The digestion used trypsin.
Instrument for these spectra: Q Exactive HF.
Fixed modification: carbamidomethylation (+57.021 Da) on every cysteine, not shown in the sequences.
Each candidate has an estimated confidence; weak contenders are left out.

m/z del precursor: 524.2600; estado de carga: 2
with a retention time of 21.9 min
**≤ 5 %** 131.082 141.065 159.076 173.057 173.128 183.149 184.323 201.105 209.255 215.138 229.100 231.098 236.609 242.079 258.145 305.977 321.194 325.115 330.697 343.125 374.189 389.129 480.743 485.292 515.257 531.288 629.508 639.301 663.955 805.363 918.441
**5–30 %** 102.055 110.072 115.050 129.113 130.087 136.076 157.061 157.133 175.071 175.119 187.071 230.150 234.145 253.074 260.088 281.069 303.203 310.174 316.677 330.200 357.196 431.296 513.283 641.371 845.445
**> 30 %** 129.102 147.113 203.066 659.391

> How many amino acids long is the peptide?
Residue count: 10.

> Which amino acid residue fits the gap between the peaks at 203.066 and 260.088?
A difference of 57.022 is observed; it matches glycine (G), residue mass 57.021.

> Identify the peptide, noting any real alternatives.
{"SDGEPMKGVK": "99%"}

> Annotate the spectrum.
147.113: y(1) | 303.203: y(3) | 431.296: y(4) | 659.391: y(6) | 330.200: y(6)^2+ | 480.743: y(9)^2+ | 203.066: b(2) | 260.088: b(3) | 389.129: b(4) | 129.102: y(1)-18 | 130.087: y(1)-17 | 242.079: b(3)-18 | 175.071: a(2) | 515.257: p-18^2+ | 159.076: GE-28 internal | 173.057: DG internal | 187.071: GE internal | 201.105: PM-28 internal | 229.100: PM internal | 357.196: PMK internal | 513.283: PMKGV internal | 102.055: immonium E

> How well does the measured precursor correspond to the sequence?
Computed m/z 524.2606, giving -1.1 ppm error.